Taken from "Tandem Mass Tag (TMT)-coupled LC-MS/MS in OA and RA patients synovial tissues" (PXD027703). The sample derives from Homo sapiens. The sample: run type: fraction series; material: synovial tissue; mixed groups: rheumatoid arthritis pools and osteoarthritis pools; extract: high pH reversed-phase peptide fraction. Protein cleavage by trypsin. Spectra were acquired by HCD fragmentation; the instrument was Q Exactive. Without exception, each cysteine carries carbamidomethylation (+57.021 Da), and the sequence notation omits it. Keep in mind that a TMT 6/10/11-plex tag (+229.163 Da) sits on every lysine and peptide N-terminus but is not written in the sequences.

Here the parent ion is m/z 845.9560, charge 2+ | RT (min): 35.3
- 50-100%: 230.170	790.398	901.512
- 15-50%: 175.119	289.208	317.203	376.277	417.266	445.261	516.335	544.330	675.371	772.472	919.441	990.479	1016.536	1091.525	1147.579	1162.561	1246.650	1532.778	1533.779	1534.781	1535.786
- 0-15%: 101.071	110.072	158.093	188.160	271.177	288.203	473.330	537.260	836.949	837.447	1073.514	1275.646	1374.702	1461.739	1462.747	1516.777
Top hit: SQVMDEATALQLR, confident, 99%
PTMs: only the fixed ones
Molecular formula: C68[13C]4H124N19[15N]O24S
Error: +3.1 ppm
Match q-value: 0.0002
From protein: Plectin (PLEC, Q15149)
Species: Homo sapiens
Observed mass: 1689.897 Da
Order not fixed by the main ion series: none
Identified fragments: 101.071 -> imm. Q, 158.093 -> y1-NH3, 175.119 -> y1, 230.170 -> intact tag, 271.177 -> y2-NH3, 288.203 -> y2, 289.208 -> a1, 317.203 -> b1, 417.266 -> a2, 445.261 -> b2, 516.335 -> a3, 544.330 -> b3, 675.371 -> b4, 772.472 -> y7, 790.398 -> b5, 836.949 -> precursor-H2O^2, 837.447 -> precursor-NH3^2, 901.512 -> y8, 919.441 -> b6, 990.479 -> b7, 1016.536 -> y9, 1073.514 -> b8-H2O, 1091.525 -> b8, 1147.579 -> y10, 1162.561 -> b9, 1246.650 -> y11, 1275.646 -> b10, 1374.702 -> y12, 1516.777 -> b12